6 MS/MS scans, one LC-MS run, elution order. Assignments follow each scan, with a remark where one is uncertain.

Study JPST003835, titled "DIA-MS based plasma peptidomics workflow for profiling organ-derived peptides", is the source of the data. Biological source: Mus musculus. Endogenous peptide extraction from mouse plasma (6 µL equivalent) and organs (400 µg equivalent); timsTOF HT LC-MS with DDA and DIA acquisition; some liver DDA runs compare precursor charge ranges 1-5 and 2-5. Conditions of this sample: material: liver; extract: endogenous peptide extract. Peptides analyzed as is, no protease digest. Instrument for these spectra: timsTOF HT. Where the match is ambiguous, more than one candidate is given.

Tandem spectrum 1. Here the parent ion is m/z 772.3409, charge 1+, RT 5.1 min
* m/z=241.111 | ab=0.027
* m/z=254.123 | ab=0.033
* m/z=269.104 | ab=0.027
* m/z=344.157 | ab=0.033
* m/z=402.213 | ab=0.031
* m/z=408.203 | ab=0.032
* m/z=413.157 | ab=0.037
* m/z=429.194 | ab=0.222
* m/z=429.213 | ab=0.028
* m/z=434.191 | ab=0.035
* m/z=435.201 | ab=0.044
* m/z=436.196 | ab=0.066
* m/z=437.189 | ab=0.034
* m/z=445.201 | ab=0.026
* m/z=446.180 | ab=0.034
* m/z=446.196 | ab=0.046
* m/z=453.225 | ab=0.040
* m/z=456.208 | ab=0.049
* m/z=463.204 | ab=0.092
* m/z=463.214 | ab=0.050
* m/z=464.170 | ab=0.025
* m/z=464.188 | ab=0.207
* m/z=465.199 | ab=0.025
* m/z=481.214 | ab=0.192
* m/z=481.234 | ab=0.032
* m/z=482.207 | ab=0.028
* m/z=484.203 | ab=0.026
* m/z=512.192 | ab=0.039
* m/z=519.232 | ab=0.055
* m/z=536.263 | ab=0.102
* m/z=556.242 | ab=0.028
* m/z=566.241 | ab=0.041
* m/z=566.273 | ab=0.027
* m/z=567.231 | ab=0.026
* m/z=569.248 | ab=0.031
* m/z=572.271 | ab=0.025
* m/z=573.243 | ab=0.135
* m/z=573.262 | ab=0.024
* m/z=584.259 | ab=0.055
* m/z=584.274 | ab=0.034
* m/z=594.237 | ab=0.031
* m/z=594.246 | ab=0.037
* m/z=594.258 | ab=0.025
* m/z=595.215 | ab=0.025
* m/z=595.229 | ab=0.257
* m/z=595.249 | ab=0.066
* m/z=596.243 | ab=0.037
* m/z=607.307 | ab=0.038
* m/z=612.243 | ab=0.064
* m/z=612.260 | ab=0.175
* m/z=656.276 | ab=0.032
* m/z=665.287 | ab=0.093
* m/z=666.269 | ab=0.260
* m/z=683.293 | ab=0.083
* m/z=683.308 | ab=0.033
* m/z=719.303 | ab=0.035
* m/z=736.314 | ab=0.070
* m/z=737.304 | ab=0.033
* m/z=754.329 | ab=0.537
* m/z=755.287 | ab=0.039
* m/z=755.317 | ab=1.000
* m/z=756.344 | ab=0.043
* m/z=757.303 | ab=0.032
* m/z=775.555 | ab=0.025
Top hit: QAGSHMAA
Confidence in the match: 95%
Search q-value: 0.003; Order taken from the database: Q1-A2, G3-S4
Peak annotations:
mz,ion
755.317,precursor-NH3
754.329,precursor-H2O
666.269,b7-NH3
595.229,b6-NH3
429.194,y4
464.188,b5-NH3
481.214,b5
612.260,b6
573.243,y6
665.287,b7-H2O
463.204,b5-H2O
683.293,b7
584.259,a6
413.157,GSHM internal
594.246,b6-H2O
344.157,b4

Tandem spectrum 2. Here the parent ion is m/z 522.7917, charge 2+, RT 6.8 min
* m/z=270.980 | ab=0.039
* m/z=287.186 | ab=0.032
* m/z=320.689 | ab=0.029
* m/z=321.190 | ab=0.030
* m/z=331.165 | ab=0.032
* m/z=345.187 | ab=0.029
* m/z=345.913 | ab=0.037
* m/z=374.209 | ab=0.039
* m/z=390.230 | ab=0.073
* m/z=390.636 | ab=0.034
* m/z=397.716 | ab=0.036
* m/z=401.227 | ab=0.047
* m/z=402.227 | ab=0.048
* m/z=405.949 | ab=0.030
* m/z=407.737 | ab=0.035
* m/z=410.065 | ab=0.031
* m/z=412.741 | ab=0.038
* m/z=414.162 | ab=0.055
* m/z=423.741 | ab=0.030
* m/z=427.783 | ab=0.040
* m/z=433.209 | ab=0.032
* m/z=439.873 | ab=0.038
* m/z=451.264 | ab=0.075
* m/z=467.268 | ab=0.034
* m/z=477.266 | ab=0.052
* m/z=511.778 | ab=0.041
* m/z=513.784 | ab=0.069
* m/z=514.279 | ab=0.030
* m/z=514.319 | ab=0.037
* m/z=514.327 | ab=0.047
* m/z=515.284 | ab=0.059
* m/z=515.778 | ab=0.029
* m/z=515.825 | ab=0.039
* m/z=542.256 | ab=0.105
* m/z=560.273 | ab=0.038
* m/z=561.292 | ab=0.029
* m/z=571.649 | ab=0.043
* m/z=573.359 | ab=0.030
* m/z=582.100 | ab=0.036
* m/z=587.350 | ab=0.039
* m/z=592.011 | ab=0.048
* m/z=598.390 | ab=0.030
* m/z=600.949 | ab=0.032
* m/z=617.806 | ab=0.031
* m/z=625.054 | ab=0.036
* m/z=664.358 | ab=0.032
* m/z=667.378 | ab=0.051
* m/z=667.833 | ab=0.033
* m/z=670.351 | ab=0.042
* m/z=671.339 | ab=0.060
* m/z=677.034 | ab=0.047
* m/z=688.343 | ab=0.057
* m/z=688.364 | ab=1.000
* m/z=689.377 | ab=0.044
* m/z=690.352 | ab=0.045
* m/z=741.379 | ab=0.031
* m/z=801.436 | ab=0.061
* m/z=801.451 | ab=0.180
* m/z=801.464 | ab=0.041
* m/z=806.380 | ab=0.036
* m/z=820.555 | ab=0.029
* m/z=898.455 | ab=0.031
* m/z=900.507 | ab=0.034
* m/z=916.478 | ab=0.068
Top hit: GSVLPNSDKK
Confidence in the match: 95%
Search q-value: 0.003; Order taken from the database: G1-S2, P5-N6, D8-K9
Peak annotations:
mz,ion
688.364,y6
801.451,y7
542.256,PNSDK internal
390.230,y3
513.784,precursor-H2O(2+)
671.339,y6-NH3
414.162,PNSD internal
477.266,y4
401.227,y7(2+)
670.351,y6-H2O
900.507,y8
898.455,b9
514.279,precursor-NH3(2+)

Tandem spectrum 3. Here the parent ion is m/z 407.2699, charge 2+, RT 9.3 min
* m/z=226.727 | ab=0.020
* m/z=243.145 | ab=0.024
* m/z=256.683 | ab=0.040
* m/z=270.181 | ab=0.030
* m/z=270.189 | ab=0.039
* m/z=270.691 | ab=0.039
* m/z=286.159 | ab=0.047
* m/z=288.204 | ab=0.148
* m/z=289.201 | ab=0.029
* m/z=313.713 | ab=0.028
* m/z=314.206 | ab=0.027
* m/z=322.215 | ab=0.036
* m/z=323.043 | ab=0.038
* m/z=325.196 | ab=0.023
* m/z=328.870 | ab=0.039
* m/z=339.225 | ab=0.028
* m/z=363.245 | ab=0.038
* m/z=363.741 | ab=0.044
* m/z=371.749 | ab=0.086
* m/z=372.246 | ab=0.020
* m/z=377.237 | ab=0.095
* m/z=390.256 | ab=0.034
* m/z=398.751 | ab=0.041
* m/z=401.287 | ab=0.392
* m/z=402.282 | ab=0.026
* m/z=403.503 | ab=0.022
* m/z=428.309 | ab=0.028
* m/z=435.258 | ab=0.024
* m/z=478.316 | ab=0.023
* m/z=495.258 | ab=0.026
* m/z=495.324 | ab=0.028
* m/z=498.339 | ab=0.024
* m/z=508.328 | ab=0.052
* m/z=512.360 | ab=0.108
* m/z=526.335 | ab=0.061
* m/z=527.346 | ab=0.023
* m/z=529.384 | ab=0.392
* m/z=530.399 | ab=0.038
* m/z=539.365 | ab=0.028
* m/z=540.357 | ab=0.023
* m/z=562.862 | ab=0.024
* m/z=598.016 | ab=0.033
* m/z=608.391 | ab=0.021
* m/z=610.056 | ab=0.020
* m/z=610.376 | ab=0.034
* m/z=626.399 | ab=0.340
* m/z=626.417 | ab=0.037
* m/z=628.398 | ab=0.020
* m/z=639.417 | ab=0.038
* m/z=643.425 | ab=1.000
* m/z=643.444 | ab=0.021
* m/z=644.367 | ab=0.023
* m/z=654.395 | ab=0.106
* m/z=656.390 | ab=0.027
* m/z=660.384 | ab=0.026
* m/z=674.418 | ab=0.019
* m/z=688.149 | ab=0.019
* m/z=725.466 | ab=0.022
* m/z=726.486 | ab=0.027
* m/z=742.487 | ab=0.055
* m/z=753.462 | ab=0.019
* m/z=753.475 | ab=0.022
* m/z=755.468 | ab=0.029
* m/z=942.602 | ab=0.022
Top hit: unidentified

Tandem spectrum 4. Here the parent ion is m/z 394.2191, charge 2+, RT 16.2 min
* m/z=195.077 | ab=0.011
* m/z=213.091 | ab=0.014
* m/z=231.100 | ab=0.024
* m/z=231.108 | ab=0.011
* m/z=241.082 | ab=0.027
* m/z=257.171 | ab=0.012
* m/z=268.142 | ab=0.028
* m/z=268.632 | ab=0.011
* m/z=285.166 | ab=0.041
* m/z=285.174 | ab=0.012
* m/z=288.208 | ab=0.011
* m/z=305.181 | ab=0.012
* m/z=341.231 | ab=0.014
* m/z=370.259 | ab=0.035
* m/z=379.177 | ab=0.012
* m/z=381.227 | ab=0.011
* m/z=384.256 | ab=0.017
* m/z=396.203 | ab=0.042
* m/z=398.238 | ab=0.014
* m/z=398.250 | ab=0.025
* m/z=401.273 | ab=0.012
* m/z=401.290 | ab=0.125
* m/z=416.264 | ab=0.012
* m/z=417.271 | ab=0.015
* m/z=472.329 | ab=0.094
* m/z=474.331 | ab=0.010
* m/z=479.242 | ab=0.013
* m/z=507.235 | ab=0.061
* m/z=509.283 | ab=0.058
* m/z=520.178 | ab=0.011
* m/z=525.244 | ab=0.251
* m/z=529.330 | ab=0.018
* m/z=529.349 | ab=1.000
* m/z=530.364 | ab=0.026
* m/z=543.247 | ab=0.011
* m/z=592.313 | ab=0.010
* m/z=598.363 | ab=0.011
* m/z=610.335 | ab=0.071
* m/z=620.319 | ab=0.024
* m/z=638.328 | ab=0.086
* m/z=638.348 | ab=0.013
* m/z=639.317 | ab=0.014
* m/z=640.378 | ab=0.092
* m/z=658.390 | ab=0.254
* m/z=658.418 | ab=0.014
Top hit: EEGARLL
Confidence in the match: 90%
Order taken from the database: none
Peak annotations:
mz,ion
529.349,y5
658.390,y6
525.244,b5-H2O
401.290,y3
472.329,y4
640.378,y6-H2O
638.328,b6-H2O
285.166,GAR internal
241.082,b2-H2O
398.250,GARL internal
231.100,a2
384.256,y3-NH3
341.231,ARL internal
639.317,b6-NH3
543.247,b5

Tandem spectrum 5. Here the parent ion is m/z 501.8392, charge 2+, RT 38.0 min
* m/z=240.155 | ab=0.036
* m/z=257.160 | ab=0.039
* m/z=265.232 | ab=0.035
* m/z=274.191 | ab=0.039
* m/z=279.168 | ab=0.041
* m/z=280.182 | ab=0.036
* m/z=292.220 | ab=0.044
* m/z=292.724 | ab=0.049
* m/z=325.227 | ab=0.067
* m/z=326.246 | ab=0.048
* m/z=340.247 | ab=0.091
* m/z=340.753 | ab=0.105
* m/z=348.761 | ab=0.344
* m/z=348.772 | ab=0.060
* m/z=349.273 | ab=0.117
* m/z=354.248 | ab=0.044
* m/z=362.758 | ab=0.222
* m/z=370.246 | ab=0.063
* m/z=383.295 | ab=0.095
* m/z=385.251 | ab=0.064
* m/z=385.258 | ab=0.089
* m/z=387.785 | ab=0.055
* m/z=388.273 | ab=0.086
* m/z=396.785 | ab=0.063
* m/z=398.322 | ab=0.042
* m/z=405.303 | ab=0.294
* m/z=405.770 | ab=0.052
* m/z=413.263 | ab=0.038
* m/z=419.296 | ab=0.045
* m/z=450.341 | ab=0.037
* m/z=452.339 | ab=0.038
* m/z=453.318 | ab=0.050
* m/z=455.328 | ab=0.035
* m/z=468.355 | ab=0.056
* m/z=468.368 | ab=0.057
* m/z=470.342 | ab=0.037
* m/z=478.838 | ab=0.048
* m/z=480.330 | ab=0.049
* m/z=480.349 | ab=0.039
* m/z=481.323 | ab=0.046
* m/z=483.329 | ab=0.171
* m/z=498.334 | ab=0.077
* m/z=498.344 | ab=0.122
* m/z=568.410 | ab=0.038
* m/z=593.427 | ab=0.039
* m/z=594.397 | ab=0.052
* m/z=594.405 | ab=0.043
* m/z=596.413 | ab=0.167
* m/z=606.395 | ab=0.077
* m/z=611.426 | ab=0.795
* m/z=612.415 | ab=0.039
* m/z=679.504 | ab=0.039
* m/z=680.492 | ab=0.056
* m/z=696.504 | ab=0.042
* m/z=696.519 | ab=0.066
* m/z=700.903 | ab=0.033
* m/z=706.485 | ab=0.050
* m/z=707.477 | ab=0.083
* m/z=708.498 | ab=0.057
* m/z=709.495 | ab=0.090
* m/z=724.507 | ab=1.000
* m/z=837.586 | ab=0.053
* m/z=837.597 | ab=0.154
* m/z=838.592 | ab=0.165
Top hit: KGAKLILIF
Confidence in the match: 90%
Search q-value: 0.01; Order taken from the database: K1-A3
Peak annotations:
mz,ion
724.507,b7
611.426,b6
362.758,b7(2+)
838.592,b8 isotope
837.597,b8
498.344,b5
385.258,b4
707.477,b7-NH3
696.519,a7
370.246,GAKL internal
468.355,KLIL internal
594.397,b6-NH3
706.485,b7-H2O
480.330,b5-H2O
481.323,b5-NH3
419.296,b8(2+)
354.248,b7-NH3(2+)
279.168,y2
257.160,b3

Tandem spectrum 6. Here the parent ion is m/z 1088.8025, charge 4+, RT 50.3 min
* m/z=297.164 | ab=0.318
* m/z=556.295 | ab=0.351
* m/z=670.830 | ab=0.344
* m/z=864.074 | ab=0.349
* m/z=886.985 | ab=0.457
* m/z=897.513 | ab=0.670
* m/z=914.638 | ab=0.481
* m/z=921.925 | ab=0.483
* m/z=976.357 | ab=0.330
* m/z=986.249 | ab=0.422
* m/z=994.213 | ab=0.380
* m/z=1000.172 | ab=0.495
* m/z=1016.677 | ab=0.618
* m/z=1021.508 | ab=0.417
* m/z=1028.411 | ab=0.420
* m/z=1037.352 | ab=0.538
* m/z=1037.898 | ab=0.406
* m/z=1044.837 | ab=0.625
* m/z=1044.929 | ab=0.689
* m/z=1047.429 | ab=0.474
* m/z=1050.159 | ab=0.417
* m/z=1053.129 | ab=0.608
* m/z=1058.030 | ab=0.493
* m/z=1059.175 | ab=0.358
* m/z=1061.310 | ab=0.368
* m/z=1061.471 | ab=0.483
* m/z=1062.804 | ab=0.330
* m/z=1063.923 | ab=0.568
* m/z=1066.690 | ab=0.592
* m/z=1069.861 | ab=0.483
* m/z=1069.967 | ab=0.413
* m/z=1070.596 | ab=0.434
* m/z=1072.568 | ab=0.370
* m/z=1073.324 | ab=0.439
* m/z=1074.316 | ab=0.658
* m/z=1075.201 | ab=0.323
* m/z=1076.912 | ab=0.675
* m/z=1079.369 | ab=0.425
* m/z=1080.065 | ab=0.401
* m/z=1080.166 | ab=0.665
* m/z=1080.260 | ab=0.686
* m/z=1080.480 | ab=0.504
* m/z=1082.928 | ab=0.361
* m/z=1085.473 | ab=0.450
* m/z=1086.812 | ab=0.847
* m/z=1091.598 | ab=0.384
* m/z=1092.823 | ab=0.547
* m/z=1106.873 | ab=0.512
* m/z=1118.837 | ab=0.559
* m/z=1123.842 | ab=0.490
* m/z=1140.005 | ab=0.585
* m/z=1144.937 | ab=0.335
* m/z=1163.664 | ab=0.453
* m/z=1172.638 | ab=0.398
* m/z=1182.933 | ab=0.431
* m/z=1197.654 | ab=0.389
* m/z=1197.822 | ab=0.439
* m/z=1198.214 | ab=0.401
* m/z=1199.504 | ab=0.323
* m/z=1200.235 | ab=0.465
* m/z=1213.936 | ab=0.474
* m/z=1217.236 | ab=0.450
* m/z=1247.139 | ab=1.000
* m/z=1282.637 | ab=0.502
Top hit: not identified